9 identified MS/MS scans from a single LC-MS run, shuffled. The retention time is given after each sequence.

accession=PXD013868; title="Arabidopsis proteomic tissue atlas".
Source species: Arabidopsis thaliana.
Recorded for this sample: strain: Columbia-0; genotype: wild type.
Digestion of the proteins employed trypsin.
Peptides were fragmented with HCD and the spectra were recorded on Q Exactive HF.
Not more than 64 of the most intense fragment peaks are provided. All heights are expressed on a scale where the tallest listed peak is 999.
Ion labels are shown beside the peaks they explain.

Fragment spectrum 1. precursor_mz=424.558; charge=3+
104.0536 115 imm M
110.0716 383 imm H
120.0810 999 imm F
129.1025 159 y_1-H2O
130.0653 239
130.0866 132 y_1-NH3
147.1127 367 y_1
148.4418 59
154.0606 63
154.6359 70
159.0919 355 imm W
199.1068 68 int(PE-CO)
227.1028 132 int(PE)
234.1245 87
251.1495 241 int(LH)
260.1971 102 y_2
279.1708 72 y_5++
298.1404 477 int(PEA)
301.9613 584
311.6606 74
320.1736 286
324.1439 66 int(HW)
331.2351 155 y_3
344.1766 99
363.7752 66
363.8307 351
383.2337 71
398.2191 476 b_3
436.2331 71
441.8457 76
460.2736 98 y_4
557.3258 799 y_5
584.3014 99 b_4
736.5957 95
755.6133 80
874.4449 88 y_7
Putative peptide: FLHWMPEALK (prob. 99%)
Eluted at 82.1 min

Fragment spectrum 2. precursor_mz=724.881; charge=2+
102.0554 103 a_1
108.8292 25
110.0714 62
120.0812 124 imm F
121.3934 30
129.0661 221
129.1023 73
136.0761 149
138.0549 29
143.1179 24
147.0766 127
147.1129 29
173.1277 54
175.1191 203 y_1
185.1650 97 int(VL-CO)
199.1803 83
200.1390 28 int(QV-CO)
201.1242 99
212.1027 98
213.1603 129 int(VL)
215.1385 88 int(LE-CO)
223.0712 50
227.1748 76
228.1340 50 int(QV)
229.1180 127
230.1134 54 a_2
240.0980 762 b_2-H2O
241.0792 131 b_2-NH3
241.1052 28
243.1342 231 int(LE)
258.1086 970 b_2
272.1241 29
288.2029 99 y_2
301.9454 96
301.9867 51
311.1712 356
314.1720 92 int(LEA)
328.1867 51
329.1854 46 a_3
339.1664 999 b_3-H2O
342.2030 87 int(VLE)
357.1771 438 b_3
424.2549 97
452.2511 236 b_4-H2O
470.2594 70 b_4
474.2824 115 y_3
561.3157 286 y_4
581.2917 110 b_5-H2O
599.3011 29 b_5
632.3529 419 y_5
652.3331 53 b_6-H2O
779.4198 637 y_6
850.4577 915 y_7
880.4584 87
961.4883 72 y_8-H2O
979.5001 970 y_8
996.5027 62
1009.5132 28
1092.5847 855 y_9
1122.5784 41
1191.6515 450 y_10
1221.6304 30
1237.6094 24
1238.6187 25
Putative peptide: EQVLEAFASWLR (prob. 99%)
Eluted at 119.8 min

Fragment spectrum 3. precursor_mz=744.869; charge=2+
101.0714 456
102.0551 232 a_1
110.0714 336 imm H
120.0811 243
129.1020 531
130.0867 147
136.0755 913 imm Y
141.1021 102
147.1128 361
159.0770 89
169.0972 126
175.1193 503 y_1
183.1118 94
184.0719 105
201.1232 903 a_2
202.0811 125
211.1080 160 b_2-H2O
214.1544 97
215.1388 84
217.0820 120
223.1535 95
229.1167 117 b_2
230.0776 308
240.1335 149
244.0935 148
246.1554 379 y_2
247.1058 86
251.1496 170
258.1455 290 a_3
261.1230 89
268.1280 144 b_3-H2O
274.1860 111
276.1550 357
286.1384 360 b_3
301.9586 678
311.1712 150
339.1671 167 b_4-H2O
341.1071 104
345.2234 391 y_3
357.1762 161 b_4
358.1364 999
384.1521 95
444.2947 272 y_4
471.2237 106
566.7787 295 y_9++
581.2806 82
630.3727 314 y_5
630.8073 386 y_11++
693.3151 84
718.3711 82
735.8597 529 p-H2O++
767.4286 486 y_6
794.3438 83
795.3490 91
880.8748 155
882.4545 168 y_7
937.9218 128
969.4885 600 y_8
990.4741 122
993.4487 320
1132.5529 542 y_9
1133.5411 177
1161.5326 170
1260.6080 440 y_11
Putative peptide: EVGAYSDHWVVAR (prob. 99%)
Eluted at 61.0 min

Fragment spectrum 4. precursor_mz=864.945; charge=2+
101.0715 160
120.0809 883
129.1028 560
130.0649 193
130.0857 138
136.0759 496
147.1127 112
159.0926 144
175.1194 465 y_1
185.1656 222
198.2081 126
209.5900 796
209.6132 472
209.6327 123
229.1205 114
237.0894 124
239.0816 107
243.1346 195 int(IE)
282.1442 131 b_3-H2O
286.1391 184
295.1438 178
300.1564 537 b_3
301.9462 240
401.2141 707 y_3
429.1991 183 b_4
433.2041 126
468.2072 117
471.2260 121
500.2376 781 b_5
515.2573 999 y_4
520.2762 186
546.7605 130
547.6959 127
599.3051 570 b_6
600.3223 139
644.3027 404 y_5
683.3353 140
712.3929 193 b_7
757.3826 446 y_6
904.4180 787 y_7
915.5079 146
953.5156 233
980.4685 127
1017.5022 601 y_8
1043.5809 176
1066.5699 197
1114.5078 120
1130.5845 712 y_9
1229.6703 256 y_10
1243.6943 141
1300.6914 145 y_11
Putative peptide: DAIEAVLLM[Oxidation]IENPER (prob. 99%)
Eluted at 119.5 min

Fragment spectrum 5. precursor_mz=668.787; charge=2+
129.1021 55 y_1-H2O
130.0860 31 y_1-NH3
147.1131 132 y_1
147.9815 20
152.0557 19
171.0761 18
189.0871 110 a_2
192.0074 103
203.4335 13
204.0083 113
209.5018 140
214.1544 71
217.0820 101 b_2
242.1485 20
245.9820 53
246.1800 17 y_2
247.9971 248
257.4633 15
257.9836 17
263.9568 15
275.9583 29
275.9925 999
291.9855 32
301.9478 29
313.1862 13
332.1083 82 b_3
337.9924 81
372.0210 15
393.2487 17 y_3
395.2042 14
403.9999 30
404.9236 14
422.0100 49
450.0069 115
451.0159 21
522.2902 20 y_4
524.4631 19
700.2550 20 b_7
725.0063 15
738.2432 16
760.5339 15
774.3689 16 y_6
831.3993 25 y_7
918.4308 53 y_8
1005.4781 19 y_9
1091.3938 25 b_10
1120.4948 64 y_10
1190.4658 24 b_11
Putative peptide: SEDSSGHDEFVK (prob. 99%)
Eluted at 29.9 min

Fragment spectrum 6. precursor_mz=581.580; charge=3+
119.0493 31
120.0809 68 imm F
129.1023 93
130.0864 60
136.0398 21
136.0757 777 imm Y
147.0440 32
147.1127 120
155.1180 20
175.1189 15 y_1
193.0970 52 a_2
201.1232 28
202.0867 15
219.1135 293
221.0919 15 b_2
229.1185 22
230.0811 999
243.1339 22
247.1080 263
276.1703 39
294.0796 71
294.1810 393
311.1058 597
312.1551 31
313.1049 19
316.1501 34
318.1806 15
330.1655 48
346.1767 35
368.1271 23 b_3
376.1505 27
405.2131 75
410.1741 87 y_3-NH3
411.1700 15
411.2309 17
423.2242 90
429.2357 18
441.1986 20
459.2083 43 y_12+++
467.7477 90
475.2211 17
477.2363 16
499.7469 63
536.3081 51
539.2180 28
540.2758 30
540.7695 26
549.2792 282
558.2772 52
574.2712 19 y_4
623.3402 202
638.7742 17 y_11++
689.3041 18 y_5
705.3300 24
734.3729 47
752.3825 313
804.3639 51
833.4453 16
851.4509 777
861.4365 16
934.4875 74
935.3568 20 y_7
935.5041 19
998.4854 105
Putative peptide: GYM[Oxidation]VGNGLMDDFHDR (prob. 98%)
Eluted at 72.3 min

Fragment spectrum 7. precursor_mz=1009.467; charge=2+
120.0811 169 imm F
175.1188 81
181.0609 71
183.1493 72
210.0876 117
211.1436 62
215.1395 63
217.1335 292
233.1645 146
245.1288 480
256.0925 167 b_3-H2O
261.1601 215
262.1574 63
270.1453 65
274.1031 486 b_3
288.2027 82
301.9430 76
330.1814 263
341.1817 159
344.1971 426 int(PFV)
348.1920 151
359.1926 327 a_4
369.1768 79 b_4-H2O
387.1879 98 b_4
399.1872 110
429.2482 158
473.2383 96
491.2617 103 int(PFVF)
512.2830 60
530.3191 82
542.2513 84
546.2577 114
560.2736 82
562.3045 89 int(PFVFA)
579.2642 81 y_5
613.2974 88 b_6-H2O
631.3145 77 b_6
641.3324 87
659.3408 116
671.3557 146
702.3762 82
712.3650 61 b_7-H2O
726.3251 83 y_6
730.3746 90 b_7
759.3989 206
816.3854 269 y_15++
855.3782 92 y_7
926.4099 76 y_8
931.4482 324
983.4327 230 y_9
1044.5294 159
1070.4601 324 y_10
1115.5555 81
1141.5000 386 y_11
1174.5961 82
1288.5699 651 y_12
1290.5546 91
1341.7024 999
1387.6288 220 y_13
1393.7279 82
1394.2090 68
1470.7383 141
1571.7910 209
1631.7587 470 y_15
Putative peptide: ESGLPFVFASGAEFTDSEK (prob. 90%)
Likely also present: FLSVTEPSLLGDGGDLEIR (2+), giving y_1 = 175.1188, b_2 = 261.1601, y_2 = 288.2027, b_3 = 348.1920, y_6 = 702.3762, y_7 = 759.3989, y_9 = 931.4482, y_10 = 1044.5294, y_13 = 1341.7024, y_14 = 1470.7383, y_15 = 1571.7910
Eluted at 103.9 min

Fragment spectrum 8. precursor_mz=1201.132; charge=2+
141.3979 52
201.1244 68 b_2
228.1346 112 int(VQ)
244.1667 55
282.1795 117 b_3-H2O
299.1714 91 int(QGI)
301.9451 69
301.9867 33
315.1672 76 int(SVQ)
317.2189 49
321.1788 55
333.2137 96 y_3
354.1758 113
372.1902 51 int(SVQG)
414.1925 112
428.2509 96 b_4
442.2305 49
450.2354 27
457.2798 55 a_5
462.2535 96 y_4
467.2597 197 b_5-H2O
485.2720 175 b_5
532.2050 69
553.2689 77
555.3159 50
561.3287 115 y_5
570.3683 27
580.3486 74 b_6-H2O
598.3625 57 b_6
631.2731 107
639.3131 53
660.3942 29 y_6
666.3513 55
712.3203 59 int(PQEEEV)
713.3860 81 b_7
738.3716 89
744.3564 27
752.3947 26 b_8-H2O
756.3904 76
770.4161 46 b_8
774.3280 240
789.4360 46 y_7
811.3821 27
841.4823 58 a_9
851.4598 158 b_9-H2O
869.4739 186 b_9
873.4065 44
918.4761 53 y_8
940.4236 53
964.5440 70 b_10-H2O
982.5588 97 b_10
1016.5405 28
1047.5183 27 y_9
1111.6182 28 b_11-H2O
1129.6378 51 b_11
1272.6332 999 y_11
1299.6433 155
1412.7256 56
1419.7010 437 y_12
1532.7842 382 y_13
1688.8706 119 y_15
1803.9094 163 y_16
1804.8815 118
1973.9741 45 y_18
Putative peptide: ISVQGIDGVLFPQEEEVVESVK (prob. 99%)
Eluted at 110.8 min

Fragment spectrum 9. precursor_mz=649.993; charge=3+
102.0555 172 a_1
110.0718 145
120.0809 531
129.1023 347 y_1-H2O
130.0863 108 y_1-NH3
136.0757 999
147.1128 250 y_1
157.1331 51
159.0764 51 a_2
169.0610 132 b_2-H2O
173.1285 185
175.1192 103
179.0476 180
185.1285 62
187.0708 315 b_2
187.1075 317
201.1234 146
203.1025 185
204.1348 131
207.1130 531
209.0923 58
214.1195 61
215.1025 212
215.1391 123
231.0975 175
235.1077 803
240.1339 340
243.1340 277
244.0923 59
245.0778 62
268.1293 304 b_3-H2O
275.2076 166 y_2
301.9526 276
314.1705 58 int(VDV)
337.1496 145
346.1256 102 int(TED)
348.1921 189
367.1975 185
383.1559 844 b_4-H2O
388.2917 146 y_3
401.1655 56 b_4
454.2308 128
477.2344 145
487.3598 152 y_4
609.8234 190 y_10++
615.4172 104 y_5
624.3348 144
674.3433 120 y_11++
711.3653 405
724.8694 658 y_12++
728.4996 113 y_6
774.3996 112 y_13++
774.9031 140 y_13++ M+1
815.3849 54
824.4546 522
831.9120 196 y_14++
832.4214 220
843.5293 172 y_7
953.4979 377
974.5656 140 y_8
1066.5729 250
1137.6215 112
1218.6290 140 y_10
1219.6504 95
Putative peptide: EGVDVTEDEMDIQVLKK (prob. 99%)
Eluted at 76.4 min